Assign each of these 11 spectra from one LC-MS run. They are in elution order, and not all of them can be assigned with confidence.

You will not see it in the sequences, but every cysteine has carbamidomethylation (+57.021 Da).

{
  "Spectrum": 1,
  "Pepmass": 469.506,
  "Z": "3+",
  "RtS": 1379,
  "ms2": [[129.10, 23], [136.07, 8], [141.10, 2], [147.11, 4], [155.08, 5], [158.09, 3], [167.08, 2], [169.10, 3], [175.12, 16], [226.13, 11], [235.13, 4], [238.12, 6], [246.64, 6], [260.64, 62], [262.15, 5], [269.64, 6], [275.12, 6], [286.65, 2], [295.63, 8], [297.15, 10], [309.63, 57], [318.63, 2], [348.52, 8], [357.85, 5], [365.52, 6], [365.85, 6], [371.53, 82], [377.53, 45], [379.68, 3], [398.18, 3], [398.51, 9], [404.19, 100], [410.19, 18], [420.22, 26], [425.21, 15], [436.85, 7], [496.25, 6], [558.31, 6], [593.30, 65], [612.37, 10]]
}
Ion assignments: y5 at 593.30 | y1 at 175.12 | y3 at 425.21 | b2-H3PO4 at 226.13 | y5^2 at 297.15 | immonium Y at 136.07 | precursor-H3PO4^3 at 436.85 | y4 at 496.25 | b4-H3PO4^2 at 275.12 | y2 at 262.15 | y1-NH3 at 158.09
Top candidate: S(+79.97)RS(+79.97)RS(+79.97)PAYSR
Probability: 0.98
Theoretical neutral mass: 1405.4942 Da | Explained intensity: 22% | Backbone bonds with an ion: 5 of 9 | Organism: Homo sapiens | Residues whose order the peaks leave open: S1-S5

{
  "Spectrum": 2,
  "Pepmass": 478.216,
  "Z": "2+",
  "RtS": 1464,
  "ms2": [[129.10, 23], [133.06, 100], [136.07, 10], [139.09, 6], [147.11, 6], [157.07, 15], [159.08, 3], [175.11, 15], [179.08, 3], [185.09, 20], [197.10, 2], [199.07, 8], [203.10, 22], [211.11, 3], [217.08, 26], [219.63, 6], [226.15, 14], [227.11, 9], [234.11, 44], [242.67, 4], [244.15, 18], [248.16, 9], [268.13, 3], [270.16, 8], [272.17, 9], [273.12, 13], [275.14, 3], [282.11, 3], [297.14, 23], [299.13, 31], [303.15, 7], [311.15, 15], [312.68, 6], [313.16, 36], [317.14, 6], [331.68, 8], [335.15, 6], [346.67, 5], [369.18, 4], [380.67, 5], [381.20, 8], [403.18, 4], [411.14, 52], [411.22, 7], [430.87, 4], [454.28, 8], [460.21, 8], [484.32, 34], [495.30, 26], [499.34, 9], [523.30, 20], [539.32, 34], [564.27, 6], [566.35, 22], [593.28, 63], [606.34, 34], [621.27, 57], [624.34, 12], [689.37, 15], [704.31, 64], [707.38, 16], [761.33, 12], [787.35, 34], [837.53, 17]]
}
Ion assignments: y1 at 133.06 | b6-H2O at 704.31 | a5 at 593.28 | b5 at 621.27 | b3 at 411.14 | y2 at 234.11 | b3-H3PO4 at 313.16 | y2-NH3 at 217.08 | b5-H3PO4 at 523.30 | b6-H3PO4 at 624.34 | b2-NH3 at 227.11 | y3 at 335.15 | y3-H2O at 317.14 | b6-H3PO4^2 at 312.68 | b7-H2O^2 at 403.18
Top candidate: SRS(+79.97)PITTN
Probability: 0.95
Theoretical neutral mass: 954.4172 Da | Explained intensity: 45% | Backbone bonds with an ion: 4 of 7 | Organism: Homo sapiens | Residues whose order the peaks leave open: S1-S3, P4-I5

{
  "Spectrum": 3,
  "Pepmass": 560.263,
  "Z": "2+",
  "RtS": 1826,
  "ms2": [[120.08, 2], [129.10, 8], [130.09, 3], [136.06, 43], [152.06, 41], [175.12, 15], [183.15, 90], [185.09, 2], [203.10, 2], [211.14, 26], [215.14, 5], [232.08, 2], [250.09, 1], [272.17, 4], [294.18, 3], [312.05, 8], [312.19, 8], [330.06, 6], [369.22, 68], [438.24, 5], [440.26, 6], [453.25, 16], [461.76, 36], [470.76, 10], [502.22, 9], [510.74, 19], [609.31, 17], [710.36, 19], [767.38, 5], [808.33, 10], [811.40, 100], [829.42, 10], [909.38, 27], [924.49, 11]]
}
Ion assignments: y8-H3PO4 at 811.40 | a2 at 183.15 | y3 at 369.22 | y8 at 909.38 | b2 at 211.14 | y7-H3PO4 at 710.36 | y6-H3PO4 at 609.31 | y1 at 175.12 | y9-H3PO4 at 924.49 | y7 at 808.33 | b3 at 312.19 | internal IT at 215.14 | y4-H3PO4 at 438.24 | y2 at 272.17 | b3-H2O at 294.18 | internal TT at 203.10 | internal TT-H2O at 185.09
Top candidate: PITTGNS(+79.97)PPR
Probability: 0.99
Theoretical neutral mass: 1118.5121 Da | Explained intensity: 65% | Backbone bonds with an ion: 5 of 9 | Organism: Homo sapiens | Residues whose order the peaks leave open: P1-I2, T4-S7

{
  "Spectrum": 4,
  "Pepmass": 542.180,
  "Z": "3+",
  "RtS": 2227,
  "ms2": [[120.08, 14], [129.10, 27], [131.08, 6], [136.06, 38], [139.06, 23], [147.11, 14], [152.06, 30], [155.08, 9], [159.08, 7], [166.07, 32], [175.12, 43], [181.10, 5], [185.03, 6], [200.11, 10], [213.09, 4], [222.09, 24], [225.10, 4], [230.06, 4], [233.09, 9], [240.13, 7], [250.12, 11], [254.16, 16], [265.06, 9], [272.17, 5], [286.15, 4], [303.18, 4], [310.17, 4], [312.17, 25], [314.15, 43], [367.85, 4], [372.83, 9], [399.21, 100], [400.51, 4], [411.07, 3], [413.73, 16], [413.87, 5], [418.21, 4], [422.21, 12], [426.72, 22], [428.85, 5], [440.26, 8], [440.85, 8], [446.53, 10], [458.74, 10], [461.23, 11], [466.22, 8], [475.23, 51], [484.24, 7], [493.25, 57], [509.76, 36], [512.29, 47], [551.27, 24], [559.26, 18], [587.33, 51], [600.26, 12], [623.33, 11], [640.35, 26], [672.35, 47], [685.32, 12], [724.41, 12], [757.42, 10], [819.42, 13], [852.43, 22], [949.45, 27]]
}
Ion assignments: y3 at 399.21 | y4 at 512.29 | y1 at 175.12 | y9-H3PO4^2 at 509.76 | y5 at 640.35 | y7^2 at 426.72 | y7 at 852.43 | y10-H3PO4^2 at 600.26 | y8-H3PO4^2 at 461.23 | y5-NH3 at 623.33 | y3^2 at 200.11 | y9^3 at 372.83 | y7-NH3^2 at 418.21 | b2-H3PO4 at 230.06 | b3-H3PO4 at 411.07
Top candidate: S(+79.97)CT(+79.97)PS(+79.97)PDQISHR
Probability: 0.99
Theoretical neutral mass: 1623.5191 Da | Explained intensity: 31% | Backbone bonds with an ion: 6 of 11 | Organism: Homo sapiens | Residues whose order the peaks leave open: S1-T3, P4-S5, P6-D7, S10-H11

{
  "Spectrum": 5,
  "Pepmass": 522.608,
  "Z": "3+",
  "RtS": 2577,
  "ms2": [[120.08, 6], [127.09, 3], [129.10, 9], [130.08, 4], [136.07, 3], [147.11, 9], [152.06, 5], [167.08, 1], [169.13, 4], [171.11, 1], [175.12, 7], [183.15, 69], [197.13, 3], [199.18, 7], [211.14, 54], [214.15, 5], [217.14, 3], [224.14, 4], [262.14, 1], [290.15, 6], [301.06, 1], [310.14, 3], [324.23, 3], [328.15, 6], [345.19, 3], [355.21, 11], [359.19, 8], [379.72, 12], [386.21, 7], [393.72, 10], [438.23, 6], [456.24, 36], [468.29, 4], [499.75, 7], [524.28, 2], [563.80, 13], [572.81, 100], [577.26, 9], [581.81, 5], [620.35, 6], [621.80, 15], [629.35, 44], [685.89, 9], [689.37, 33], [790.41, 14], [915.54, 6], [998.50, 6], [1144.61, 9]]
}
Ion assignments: y11-H3PO4^2 at 572.81 | a2 at 183.15 | b2 at 211.14 | y12-H3PO4^2 at 629.35 | y4 at 456.24 | y11^2 at 621.80 | y8-H3PO4 at 790.41 | internal PTR at 355.21 | y1 at 147.11 | y13-H3PO4^2 at 685.89 | y1-H2O at 129.10 | y11-H3PO4 at 1144.61 | y3 at 359.19 | y4-H2O at 438.23 | internal PTRPPA at 620.35 | y1-NH3 at 130.08 | internal LPTR at 468.29 | b3 at 324.23 | internal PPD at 310.14 | y10-H3PO4^2 at 524.28 | y2 at 262.14
Top candidate: PLLPTRPPAS(+79.97)PPDK
Probability: 0.95
Lower-ranked matches: PLLPT(+79.97)RPPASPPDK (0.05)
Theoretical neutral mass: 1564.8014 Da | Explained intensity: 70% | Backbone bonds with an ion: 6 of 13 | Organism: Homo sapiens | Residues whose order the peaks leave open: P1-L2, P4-S10

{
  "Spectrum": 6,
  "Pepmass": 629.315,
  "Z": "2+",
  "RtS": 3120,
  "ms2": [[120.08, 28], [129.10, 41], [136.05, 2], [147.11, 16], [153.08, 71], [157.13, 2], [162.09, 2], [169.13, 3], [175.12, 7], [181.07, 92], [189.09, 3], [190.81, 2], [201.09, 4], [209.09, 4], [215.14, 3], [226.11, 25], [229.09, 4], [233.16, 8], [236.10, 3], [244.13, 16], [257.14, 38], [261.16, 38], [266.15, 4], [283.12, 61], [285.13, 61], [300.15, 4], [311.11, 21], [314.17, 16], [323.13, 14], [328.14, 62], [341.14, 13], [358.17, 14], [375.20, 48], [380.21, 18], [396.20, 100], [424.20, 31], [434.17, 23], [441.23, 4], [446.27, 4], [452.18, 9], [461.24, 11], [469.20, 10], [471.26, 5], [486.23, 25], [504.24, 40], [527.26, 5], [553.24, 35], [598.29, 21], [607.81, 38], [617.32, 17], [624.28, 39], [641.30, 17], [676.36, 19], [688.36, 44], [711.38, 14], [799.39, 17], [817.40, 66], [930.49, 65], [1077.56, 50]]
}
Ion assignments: b1 at 181.07 | a1 at 153.08 | y7 at 817.40 | y8 at 930.49 | b2 at 328.14 | y9 at 1077.56 | y3 at 375.20 | y6 at 688.36 | y1-H2O at 129.10 | y4 at 504.24 | y2 at 261.16 | immonium F at 120.08 | y4-H2O at 486.23 | y5 at 617.32 | b5 at 641.30 | y7-H2O at 799.39 | y2-NH3 at 244.13 | y1 at 147.11 | internal LEA at 314.17 | y3-NH3 at 358.17 | internal FLEA at 461.24 | a2 at 300.15 | internal EA at 201.09 | b3 at 441.23 | internal NN at 229.09
Top candidate: (+43.01)-HFLEAIENNK
Probability: 0.90
Theoretical neutral mass: 1256.6150 Da | Explained intensity: 56% | Backbone bonds with an ion: 9 of 9 | Organism: Homo sapiens | Residues whose order the peaks leave open: none

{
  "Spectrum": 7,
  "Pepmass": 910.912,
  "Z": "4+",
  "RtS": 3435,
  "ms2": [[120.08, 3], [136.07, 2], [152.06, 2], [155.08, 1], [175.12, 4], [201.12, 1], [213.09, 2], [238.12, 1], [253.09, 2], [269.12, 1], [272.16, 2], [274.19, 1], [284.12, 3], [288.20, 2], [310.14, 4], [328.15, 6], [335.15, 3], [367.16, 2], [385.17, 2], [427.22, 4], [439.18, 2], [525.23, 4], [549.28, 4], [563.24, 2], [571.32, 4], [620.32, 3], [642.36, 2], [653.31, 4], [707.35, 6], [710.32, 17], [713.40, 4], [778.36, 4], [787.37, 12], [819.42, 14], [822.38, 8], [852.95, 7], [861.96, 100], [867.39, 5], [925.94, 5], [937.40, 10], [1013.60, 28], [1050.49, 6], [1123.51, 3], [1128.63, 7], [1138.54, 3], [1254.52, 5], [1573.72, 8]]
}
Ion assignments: y14^2 at 710.32 | y16^2 at 787.37 | y8 at 937.40 | y7 at 822.38 | y16 at 1573.72 | y6 at 707.35 | y9 at 1050.49 | b13 at 1254.52 | y12^2 at 653.31 | y16-H2O^2 at 778.36 | y4 at 549.28 | y1 at 175.12 | internal PEG at 284.12 | y2 at 335.15 | y5 at 620.32 | internal PEGT at 385.17 | b3 at 272.16 | internal PGGG at 269.12
Top candidate: LASPS(+79.97)GSTSSGLEVVAPEGTSAPGGGPGTLDDSATICR with an M+2 precursor
Probability: 0.20
Lower-ranked matches: LASPSGS(+79.97)TSSGLEVVAPEGTSAPGGGPGTLDDSATICR with an M+2 precursor (0.20); LASPSGSTS(+79.97)SGLEVVAPEGTSAPGGGPGTLDDSATICR with an M+2 precursor (0.20); LASPSGSTSS(+79.97)GLEVVAPEGTSAPGGGPGTLDDSATICR with an M+2 precursor (0.15)

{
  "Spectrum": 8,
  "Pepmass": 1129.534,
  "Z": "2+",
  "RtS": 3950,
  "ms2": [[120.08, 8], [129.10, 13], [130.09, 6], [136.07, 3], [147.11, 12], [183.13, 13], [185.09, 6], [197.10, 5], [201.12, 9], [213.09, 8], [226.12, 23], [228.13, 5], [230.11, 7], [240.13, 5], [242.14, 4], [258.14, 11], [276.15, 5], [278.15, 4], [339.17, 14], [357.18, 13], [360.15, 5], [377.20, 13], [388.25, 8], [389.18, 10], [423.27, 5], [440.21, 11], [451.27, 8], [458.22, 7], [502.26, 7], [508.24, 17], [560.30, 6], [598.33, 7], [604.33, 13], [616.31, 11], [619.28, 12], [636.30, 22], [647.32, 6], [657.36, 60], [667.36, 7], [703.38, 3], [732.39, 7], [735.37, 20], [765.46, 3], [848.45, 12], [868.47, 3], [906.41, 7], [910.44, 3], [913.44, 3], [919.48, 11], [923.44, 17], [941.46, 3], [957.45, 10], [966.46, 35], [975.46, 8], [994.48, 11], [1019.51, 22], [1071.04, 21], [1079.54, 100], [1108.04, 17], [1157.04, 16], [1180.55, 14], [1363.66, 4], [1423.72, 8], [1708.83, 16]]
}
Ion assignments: precursor-H3PO4^2 at 1079.54 | y17-H3PO4^2 at 966.46 | y5 at 636.30 | y6 at 735.37 | y4 at 508.24 | y1-H2O at 129.10 | y3 at 377.20 | y5-NH3 at 619.28 | y1 at 147.11 | y7 at 848.45 | y2-H2O at 258.14 | y8 at 919.48 | internal IS at 201.12 | b4 at 451.27 | b13-H3PO4 at 1423.72 | immonium F at 120.08 | y9-NH3^2 at 502.26 | b6-H3PO4 at 667.36 | b5 at 598.33 | y1-NH3 at 130.09 | internal VQ at 228.13 | a4 at 423.27 | y2 at 276.15 | b8-H3PO4 at 910.44
Top candidate: IISHFS(+79.97)QDDLTALVQMTEK with an M+2 precursor
Probability: 0.95
Theoretical neutral mass: 2255.0545 Da | Explained intensity: 45% | Backbone bonds with an ion: 10 of 18 | Organism: Homo sapiens | Residues whose order the peaks leave open: I1-H4, S6-T11

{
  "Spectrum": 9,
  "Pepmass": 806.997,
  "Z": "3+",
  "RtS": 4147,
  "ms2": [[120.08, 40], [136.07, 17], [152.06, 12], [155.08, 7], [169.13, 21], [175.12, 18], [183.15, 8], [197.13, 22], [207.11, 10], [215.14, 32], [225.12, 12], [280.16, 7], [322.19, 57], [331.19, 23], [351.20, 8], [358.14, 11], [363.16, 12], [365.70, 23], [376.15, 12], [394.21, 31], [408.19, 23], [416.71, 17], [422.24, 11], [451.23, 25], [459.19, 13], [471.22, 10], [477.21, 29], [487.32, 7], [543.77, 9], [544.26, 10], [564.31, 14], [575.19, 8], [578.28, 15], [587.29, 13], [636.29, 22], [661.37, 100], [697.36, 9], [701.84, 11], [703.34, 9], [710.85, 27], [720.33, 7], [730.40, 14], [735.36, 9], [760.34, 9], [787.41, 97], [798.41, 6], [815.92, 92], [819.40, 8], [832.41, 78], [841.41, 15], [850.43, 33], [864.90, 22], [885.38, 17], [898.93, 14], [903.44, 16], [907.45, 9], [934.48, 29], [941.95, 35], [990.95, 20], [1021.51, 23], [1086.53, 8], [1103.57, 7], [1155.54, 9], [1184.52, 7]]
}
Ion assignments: y5 at 661.37 | y7-H3PO4 at 787.41 | y14-H3PO4^2 at 815.92 | y2 at 322.19 | immonium F at 120.08 | a2 at 215.14 | y7-H3PO4^2 at 394.21 | y8-H3PO4 at 934.48 | y12-H3PO4^2 at 710.85 | y3 at 451.23 | y9-H3PO4 at 1021.51 | y5^2 at 331.19 | y6-H3PO4^2 at 365.70 | y14^2 at 864.90 | y1 at 175.12 | y7 at 885.38 | y4 at 564.31 | b2-H2O at 225.12 | internal PLRENS at 697.36
Top candidate: ELS(+79.97)NS(+79.97)PLRENSFGS(+79.97)PLEFR
Probability: 0.95
Theoretical neutral mass: 2417.9695 Da | Explained intensity: 51% | Backbone bonds with an ion: 7 of 18 | Organism: Homo sapiens | Residues whose order the peaks leave open: E1-S5, P6-F12, G13-S14

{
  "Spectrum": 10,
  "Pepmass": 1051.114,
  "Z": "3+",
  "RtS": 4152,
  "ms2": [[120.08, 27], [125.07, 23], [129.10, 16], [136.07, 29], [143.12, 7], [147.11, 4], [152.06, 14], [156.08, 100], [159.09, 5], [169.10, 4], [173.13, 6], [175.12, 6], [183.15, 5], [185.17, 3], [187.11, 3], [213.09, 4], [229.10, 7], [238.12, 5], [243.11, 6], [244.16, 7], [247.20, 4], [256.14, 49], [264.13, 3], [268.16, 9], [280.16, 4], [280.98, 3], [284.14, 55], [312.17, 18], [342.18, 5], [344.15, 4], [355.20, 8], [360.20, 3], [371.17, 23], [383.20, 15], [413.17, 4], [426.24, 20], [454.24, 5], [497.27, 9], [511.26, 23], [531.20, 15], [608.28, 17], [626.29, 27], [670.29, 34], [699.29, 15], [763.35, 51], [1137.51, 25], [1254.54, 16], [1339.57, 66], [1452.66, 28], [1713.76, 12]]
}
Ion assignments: y1 at 156.08 | y13 at 1339.57 | internal PW at 284.14 | y8 at 763.35 | internal PW-CO at 256.14 | y13^2 at 670.29 | y14 at 1452.66 | y7 at 626.29 | immonium F at 120.08 | y11 at 1137.51 | y6 at 511.26 | y3 at 312.17 | y7-H2O at 608.28 | y4 at 383.20 | y16 at 1713.76 | b3 at 268.16 | a2 at 143.12 | internal QN at 243.11 | b4 at 454.24 | immonium W at 159.09 | internal SV-H2O at 169.10 | internal SV at 187.11
Top candidate: GLPWS(+79.97)CSVEDVQNFLSDCTIHDGAAGVH
Probability: 0.45
Lower-ranked matches: GLPWSCS(+79.97)VEDVQNFLSDCTIHDGAAGVH (0.40)
Organism: Homo sapiens

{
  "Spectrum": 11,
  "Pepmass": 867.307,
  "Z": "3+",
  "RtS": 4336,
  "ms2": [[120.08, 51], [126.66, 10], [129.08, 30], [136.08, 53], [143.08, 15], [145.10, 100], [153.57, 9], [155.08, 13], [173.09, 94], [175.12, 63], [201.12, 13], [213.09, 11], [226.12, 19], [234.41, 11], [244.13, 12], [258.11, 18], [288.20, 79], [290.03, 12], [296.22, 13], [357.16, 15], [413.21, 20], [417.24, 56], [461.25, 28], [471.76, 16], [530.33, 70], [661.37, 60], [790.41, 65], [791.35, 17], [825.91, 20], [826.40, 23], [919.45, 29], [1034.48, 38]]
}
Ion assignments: a2 at 145.10 | b2 at 173.09 | y2 at 288.20 | y4 at 530.33 | y6 at 790.41 | y1 at 175.12 | y5 at 661.37 | y3 at 417.24 | immonium Y at 136.08 | y8 at 1034.48 | y7 at 919.45 | b3-H2O at 226.12 | internal AGE at 258.11 | internal AA at 143.08 | b2-H2O at 155.08 | b3 at 244.13
Top candidate: TAAGEYDS(+79.97)VS(+79.97)ES(+79.97)EDEEMLEIR
Probability: 0.45
Lower-ranked matches: TAAGEY(+79.97)DS(+79.97)VSES(+79.97)EDEEMLEIR (0.15); TAAGEY(+79.97)DS(+79.97)VS(+79.97)ESEDEEMLEIR (0.15); TAAGEY(+79.97)DSVS(+79.97)ES(+79.97)EDEEMLEIR (0.10)
Organism: Homo sapiens

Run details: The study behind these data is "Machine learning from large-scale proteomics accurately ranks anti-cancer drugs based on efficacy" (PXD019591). Sampled organism(s): Homo sapiens. Urea lysis, trypsin digestion, Oasis HLB desalting, TiO2 phosphopeptide enrichment; LC-MS/MS on Dionex UltiMate 3000 with Q Exactive Plus, 60 min gradient, data-dependent HCD acquisition. Recorded for this sample: material: cancer cell line. The protease used was trypsin. For these measurements the instrument was Q Exactive Plus.